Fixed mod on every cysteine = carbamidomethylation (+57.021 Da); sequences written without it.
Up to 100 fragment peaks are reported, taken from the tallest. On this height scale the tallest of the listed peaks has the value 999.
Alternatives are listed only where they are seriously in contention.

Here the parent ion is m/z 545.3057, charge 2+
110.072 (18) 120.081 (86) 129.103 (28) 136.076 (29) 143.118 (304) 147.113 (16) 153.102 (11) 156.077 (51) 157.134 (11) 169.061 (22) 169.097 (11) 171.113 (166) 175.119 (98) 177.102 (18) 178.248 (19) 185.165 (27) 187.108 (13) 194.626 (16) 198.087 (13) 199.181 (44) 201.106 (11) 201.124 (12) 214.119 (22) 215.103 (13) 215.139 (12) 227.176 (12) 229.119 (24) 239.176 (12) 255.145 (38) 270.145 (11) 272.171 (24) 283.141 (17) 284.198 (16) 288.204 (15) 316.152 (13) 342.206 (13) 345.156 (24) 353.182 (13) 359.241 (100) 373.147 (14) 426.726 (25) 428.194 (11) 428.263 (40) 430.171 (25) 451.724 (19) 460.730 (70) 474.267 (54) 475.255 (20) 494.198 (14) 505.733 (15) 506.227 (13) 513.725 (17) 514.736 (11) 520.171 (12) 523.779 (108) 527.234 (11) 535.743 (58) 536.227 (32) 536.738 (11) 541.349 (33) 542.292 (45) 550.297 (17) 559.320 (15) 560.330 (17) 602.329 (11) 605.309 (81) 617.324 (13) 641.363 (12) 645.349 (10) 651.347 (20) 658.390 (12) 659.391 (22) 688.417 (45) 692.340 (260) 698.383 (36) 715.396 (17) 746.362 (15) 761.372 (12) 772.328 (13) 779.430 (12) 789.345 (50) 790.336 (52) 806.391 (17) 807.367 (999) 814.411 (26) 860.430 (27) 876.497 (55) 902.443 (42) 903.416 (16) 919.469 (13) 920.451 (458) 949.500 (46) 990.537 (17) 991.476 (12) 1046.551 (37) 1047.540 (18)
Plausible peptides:
1) VNSTFIGVPR [high]
PTMs: none; Elemental formula: C49H80N14O14; Precursor error: -0.9 ppm; Intensity explained: 10%; Bonds covered: 7 of 9; Precursor neutral mass: 1088.597 Da; Specificity: one end was not made by the enzyme; Residues the ladder does not order: S3-T4, G7-V8
Ions assigned:
imm(F): 120.081
y1: 175.119
b2: 214.119
y2-NH3: 255.145
y2: 272.171
b3-H2O: 283.141
y4: 428.263
y5: 541.349
y6: 688.417
y8: 876.497
y9: 990.537

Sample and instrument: The sample originates from Moorella thermoacetica ATCC 39073. Sample details: strain: ATCC 39073. Proteolysis was carried out with trypsin. Instrument used: Orbitrap Fusion Lumos. Fragmentation used: HCD.